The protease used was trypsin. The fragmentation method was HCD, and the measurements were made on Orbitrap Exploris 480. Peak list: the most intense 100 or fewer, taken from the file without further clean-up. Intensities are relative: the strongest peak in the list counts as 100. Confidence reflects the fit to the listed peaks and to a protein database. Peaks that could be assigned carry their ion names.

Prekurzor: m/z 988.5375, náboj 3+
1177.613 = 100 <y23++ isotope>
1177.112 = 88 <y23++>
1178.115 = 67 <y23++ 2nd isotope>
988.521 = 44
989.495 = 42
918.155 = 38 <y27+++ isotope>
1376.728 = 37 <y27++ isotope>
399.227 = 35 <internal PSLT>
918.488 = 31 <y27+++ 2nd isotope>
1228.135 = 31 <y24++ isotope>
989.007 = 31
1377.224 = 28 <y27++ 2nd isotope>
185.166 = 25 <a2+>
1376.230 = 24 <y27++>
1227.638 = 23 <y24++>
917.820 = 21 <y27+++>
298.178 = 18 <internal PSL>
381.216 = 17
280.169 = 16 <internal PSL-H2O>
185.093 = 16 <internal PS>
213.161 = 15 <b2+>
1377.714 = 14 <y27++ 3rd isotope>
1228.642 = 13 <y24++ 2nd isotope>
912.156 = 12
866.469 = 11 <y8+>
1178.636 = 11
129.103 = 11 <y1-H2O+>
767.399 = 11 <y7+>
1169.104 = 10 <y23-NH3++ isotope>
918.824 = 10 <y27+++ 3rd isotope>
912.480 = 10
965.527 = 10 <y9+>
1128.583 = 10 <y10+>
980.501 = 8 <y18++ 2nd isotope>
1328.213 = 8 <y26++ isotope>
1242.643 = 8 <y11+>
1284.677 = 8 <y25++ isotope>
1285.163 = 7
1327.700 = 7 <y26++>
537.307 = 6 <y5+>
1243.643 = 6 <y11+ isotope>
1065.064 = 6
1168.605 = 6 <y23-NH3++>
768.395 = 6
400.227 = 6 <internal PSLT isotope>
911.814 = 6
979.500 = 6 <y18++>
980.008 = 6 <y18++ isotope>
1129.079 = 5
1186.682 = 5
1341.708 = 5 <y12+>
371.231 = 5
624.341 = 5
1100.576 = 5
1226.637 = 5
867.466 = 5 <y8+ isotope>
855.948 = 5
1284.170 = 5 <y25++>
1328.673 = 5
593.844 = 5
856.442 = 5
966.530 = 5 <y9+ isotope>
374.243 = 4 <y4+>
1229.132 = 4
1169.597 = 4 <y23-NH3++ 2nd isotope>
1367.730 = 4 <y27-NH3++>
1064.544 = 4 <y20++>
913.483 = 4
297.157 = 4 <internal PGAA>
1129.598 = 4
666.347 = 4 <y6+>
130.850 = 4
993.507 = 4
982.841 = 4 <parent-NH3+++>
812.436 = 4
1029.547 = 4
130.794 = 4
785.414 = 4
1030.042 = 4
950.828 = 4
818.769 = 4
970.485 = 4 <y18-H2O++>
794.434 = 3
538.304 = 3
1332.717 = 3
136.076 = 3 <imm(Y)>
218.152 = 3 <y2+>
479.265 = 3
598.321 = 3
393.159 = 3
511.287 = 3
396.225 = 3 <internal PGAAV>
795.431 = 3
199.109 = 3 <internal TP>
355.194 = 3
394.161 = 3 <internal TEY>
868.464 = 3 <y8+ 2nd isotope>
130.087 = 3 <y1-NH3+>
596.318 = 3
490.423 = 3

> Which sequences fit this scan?
IVPSLTPGAAVTTGKNDVNYVVTEYGVAK, secure